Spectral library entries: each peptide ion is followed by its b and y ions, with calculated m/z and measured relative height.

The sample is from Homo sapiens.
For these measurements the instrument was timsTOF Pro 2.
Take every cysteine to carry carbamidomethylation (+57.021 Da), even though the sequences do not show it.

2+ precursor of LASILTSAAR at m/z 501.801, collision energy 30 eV
272.160 52 b3
385.245 27 b4
404.225 33 y4
505.273 100 y5
599.376 26 b6
618.357 78 y6
731.441 20 y7
818.473 17 y8
889.510 26 y9

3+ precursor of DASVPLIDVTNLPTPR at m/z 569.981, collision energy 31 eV
274.103 64 b3
373.219 49 y3
470.272 100 y4
583.356 64 y5
668.385 67 y12^2+
696.393 58 b7
697.399 63 y6
717.919 56 y13^2+
798.447 39 y7
1012.542 65 y9
1125.626 63 y10
1238.710 28 y11

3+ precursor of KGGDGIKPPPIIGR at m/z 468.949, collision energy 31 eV
278.184 26 y5^2+
326.711 30 y6^2+
328.690 35 b7^2+
345.224 24 y3
358.172 30 b4
375.237 34 y7^2+
377.216 38 b8^2+
415.194 40 b5
458.309 20 y4
528.278 40 b6
555.361 78 y5
587.353 23 b12^2+
652.414 100 y6
656.373 36 b7
749.467 44 y7
753.425 22 b8
877.562 23 y8

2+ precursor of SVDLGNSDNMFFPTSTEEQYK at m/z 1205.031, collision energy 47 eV
302.135 73 b3
438.235 73 y3
472.240 72 b5
567.277 49 y4
586.283 35 b6
696.320 92 y5
788.342 69 b8
797.368 69 y6
1082.500 100 y9
1180.494 69 b11
1229.568 65 y10
1327.562 88 b12

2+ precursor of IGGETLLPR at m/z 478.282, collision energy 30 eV
272.172 59 y2
385.256 38 y3
498.340 95 y4
571.309 12 b6
599.388 32 y5
728.430 77 y6
785.452 44 y7
842.473 100 y8

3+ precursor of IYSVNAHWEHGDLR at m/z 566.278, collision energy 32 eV
288.203 87 y2
403.230 70 y3
456.720 100 y7^2+
460.251 84 y4
525.249 78 y8^2+
597.310 43 y5
617.789 97 y10^2+
667.323 99 y11^2+
710.839 84 y12^2+
726.353 88 y6
792.371 86 y13^2+
912.432 48 y7
1120.528 81 y9
1234.571 55 y10

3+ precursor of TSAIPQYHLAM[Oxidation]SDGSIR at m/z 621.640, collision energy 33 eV
260.124 56 b3
373.208 57 b4
426.698 59 y8^2+
432.257 34 y4
547.283 42 y5
551.769 31 y10^2+
633.301 38 y11^2+
634.315 34 y6
697.330 30 y12^2+
745.856 100 y13^2+
781.351 23 y7
837.917 39 y15^2+
852.388 33 y8
881.433 74 y16^2+
898.442 24 b8
965.472 32 y9
1102.531 35 y10